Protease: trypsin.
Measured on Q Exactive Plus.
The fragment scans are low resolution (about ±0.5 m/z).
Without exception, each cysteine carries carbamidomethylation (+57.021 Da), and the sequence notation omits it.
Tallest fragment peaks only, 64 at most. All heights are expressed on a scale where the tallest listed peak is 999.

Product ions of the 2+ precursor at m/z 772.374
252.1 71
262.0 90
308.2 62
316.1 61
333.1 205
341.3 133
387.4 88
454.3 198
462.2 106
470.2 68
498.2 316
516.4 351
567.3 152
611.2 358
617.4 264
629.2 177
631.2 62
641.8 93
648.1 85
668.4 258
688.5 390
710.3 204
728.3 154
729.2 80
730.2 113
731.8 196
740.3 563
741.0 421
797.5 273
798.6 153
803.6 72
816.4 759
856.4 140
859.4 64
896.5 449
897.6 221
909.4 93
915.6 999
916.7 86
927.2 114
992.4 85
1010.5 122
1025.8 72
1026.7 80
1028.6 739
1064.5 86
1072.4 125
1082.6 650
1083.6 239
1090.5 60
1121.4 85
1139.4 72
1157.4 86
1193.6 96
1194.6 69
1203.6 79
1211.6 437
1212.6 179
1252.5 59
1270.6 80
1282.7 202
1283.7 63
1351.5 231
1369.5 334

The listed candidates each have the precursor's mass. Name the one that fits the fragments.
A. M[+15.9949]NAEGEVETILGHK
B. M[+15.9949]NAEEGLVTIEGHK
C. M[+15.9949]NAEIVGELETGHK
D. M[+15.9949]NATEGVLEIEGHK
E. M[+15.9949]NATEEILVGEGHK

Option A: M[+15.9949]NAEGEVETILGHK. Ion types: b and y; matched: 17 for A, 12 for B, 10 for C, 8 for D and 8 for E.

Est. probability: 99%
Matched peaks:
1082.6	y10
896.5	y8
1211.6	y11
797.5	y7
668.4	y6
1083.6	y10 isotope
897.6	y8 isotope
333.1	b3
1282.7	y12
454.3	y4
1212.6	y11 isotope
798.6	y7 isotope
567.3	y5
341.3	y3
1072.4	b10-H2O
730.2	b7-NH3
462.2	b4
1193.6	y11-H2O
641.8	y12++
262.0	b2
648.1	b6
1203.6	b11
1025.8	y9
859.4	b8-NH3
1283.7	y12 isotope
631.2	b6-NH3
316.1	b3-NH3
1090.5	b10